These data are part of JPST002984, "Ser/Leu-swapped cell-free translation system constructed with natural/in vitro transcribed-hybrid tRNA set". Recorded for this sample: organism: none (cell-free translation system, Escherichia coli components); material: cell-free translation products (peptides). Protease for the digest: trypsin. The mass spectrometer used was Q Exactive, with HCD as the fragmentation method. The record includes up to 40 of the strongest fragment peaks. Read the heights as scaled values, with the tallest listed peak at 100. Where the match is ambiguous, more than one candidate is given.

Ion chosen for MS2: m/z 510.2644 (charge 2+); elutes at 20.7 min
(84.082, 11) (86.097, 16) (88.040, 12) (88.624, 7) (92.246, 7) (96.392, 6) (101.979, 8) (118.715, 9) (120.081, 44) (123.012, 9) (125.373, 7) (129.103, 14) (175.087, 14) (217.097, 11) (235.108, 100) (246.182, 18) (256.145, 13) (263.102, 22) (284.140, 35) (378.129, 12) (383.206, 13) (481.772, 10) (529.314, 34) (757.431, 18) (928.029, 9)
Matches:
1) DFDLPWVK | fairly high, 95%
Modified residues: none | Calculated mass: 1018.5124 Da | Error: +1.8 ppm | Matched intensity: 79% | Backbone bonds with an ion: 4 of 7 | Cleavage: one end was not made by the enzyme | Residues whose order the peaks leave open: D1-F2, P5-W6, V7-K8
Peak identities: a2+ 235.108 | immonium F 120.081 | internal PW 284.140 | y4+ 529.314 | b2+ 263.102 | y6+ 757.431 | y2+ 246.182 | immonium L/I 86.097 | y1-H2O+ 129.103 | internal PWV 383.206 | internal PW-CO 256.145 | a1+ 88.040 | b3+ 378.129 | immonium K-NH3 84.082